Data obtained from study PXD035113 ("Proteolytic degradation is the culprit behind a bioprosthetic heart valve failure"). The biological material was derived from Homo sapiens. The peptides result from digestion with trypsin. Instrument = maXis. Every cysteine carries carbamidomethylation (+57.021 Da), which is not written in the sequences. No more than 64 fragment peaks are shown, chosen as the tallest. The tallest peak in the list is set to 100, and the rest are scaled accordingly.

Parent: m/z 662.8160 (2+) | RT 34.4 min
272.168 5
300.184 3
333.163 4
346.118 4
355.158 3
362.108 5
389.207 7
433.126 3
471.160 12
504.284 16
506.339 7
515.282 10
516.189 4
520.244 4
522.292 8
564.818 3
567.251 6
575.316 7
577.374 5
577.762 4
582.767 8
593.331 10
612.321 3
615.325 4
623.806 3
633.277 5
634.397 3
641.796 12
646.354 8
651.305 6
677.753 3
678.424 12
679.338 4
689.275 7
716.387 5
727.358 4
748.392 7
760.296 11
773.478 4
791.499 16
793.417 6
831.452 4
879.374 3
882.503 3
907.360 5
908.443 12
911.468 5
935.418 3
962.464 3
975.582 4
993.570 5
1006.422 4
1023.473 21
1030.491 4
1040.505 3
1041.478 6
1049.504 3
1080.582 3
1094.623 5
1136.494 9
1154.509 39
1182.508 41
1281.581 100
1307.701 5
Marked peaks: no assignments
Top hit: no confident match